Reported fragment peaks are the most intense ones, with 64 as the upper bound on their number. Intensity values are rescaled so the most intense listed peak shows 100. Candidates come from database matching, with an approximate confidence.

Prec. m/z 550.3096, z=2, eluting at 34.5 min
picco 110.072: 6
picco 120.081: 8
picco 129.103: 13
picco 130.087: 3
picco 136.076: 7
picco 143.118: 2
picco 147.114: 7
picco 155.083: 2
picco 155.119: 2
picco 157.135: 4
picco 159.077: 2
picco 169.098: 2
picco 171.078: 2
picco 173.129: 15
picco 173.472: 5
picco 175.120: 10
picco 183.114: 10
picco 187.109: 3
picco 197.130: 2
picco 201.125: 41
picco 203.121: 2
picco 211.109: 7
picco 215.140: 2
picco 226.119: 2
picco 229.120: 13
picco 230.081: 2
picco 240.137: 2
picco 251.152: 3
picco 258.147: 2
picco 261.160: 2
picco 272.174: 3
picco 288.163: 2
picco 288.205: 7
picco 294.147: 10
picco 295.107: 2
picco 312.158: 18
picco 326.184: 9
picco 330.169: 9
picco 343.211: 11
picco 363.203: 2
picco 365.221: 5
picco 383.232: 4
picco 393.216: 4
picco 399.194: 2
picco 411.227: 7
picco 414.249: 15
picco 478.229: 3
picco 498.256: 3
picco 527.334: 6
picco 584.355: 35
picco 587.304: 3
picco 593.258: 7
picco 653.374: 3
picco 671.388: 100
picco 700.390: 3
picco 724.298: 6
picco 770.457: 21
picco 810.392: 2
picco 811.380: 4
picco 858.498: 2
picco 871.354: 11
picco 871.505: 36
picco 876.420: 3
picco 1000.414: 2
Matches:
#1 EVTVSGLAPAR, 99%
Mods: none
Molecular formula: C47H82N14O16
Theoretical neutral mass: 1098.6033 Da
Precursor error: +1.2 ppm
Share of listed intensity explained: 65%
Order not fixed by the main ion series: E1-V2, P9-A10
Matched peaks:
picco 110.072: 6 ?
picco 120.081: 8 ?
picco 129.103: 13 ?
picco 130.087: 3 ?
picco 136.076: 7 ?
picco 143.118: 2 ?
picco 147.114: 7 ?
picco 155.083: 2 ?
picco 155.119: 2 ?
picco 157.135: 4 ?
picco 159.077: 2 ?
picco 169.098: 2 internal AP
picco 171.078: 2 ?
picco 173.129: 15 ?
picco 173.472: 5 ?
picco 175.120: 10 y1
picco 183.114: 10 ?
picco 187.109: 3 internal VS
picco 197.130: 2 ?
picco 201.125: 41 a2
picco 203.121: 2 ?
picco 211.109: 7 b2-H2O
picco 215.140: 2 ?
picco 226.119: 2 ?
picco 229.120: 13 b2
picco 230.081: 2 ?
picco 240.137: 2 internal APA
picco 251.152: 3 ?
picco 258.147: 2 internal SGL
picco 261.160: 2 ?
picco 272.174: 3 ?
picco 288.163: 2 ?
picco 288.205: 7 ?
picco 294.147: 10 ?
picco 295.107: 2 ?
picco 312.158: 18 b3-H2O
picco 326.184: 9 y3-NH3
picco 330.169: 9 b3
picco 343.211: 11 y3
picco 363.203: 2 ?
picco 365.221: 5 ?
picco 383.232: 4 ?
picco 393.216: 4 ?
picco 399.194: 2 ?
picco 411.227: 7 b4-H2O
picco 414.249: 15 y4
picco 478.229: 3 ?
picco 498.256: 3 b5-H2O
picco 527.334: 6 y5
picco 584.355: 35 y6
picco 587.304: 3 ?
picco 593.258: 7 ?
picco 653.374: 3 y7-H2O
picco 671.388: 100 y7
picco 700.390: 3 ?
picco 724.298: 6 ?
picco 770.457: 21 y8
picco 810.392: 2 ?
picco 811.380: 4 ?
picco 858.498: 2 ?
picco 871.354: 11 ?
picco 871.505: 36 y9
picco 876.420: 3 ?
picco 1000.414: 2 ?

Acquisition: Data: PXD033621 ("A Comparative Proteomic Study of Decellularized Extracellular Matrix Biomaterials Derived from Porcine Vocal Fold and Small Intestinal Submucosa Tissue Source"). organism=Sus scrofa. Recorded for this sample: material: vocal fold; treatment: decellularized. Digestion: trypsin. Recorded on Orbitrap Fusion.